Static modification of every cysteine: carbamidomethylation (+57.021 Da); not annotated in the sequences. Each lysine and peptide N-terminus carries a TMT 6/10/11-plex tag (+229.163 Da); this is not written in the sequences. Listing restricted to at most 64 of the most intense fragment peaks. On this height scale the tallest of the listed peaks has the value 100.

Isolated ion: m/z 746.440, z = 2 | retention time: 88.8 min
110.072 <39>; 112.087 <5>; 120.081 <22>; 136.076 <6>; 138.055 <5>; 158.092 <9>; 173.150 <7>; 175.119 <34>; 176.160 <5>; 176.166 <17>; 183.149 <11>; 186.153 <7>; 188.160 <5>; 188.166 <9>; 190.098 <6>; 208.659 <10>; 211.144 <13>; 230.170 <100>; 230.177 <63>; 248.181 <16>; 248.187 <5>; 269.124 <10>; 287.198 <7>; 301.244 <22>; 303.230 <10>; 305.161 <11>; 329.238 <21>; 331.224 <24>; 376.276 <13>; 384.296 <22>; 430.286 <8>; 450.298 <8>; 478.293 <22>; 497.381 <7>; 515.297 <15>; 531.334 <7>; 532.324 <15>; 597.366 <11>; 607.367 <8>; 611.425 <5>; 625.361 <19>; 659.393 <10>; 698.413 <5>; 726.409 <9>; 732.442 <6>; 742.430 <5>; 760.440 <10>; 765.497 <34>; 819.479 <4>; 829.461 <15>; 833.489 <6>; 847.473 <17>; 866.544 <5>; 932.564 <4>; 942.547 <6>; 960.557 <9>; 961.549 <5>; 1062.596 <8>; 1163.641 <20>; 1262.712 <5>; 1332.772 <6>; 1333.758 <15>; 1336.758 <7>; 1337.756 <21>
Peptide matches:
* VTTQTSLPLFR [99%]
Monoisotopic mass: 1490.8660 Da | Matched intensity: 44% | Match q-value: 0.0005 | Protein's organism: Homo sapiens | Measured neutral mass: 1490.865 Da | Residues the ladder does not order: P8-F10
Labelled peaks: immonium R-NH3 112.087 | immonium F 120.081 | y_1-NH3 158.092 | y_1 175.119 | tag ion 230.170 | a_1 301.244 | y_2-NH3 305.161 | b_1 329.238 | b_2 430.286 | y_4-NH3 515.297 | b_3 531.334 | y_4 532.324 | b_4 659.393 | y_6 732.442 | b_5-H2O 742.430 | b_5 760.440 | a_6 819.479 | b_6-H2O 829.461 | y_7 833.489 | b_6 847.473 | a_7 932.564 | b_7-H2O 942.547 | b_7 960.557 | y_8 961.549 | y_9 1062.596 | y_10 1163.641

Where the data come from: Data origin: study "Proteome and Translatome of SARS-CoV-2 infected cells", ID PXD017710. The sample material stems from Homo sapiens. Sample conditions: run type: fraction series; material: cells; fraction: 8. Peptides were produced with trypsin as the protease. Acquisition details: instrument Q Exactive HF, fragmentation HCD.